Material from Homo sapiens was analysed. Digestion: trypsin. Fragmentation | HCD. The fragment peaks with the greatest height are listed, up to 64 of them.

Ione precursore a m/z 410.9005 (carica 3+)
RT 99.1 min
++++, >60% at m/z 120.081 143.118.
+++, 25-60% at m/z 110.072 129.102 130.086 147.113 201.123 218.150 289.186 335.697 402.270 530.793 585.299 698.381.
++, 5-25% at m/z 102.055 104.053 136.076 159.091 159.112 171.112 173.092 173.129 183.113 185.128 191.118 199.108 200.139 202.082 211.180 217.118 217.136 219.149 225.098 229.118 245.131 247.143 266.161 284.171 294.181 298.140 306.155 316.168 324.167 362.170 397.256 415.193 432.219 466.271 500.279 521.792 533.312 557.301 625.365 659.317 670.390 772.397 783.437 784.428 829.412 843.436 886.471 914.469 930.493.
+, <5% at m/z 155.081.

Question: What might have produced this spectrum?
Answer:
1. GLEREIMLAAK (firm)

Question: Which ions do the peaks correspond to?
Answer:
- E immonium, 102.055
- M immonium, 104.053
- y1-H2O, 129.102
- y1-NH3, 130.086
- a2, 143.118
- y1, 147.113
- b2, 171.112
- LA internal, 185.128
- y2-H2O, 200.139
- y2-NH3, 201.123
- IM-CO internal, 217.136
- y2, 218.150
- IM internal, 245.131
- y3, 289.186
- MLA internal, 316.168
- y4, 402.270
- ERE internal, 415.193
- y8++, 466.271
- y9-H2O++, 521.792
- y9++, 530.793
- y5, 533.312
- a5, 557.301
- b5, 585.299
- a6, 670.390
- b6, 698.381

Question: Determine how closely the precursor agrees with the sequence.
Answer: The calculated value is m/z 410.9007, and the resulting error is -0.4 ppm.

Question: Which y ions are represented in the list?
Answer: y1, y2, y3, y4, y5, y8 and y9.